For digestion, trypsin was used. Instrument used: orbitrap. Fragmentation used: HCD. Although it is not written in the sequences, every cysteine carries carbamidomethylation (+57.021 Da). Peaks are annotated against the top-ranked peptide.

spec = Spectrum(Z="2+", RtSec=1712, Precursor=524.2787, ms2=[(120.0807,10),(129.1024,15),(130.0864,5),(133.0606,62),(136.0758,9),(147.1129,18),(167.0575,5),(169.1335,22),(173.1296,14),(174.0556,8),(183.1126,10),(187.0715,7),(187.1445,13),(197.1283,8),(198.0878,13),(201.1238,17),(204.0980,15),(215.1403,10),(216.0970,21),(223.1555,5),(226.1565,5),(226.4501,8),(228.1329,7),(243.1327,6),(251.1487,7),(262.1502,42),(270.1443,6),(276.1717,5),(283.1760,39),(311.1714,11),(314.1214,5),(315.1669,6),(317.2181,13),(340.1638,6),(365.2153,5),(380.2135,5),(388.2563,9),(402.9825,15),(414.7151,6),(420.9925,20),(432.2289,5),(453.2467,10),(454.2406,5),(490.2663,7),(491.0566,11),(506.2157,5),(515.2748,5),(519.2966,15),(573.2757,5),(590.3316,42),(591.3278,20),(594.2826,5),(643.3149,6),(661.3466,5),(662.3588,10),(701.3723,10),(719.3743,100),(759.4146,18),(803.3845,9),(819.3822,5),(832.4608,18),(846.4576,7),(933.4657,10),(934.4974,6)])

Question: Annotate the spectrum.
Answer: y(1) = 147.1129 | y(3) = 317.2181 | y(4) = 388.2563 | y(5) = 519.2966 | y(6) = 590.3316 | y(7) = 719.3743 | y(8) = 832.4608 | b(3) = 216.0970 | y(1)-18 = 129.1024 | y(1)-17 = 130.0864 | y(7)-18 = 701.3723 | b(3)-18 = 198.0878 | b(4)-18 = 311.1714 | p-18^2 = 515.2748

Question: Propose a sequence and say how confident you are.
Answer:
- GGTIEAMAGIK	99%

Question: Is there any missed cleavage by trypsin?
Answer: No.

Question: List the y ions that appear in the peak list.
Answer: y1, y3, y4, y5, y6, y7 and y8.

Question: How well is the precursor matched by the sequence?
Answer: Theoretical m/z 524.2788; mass error -0.2 ppm.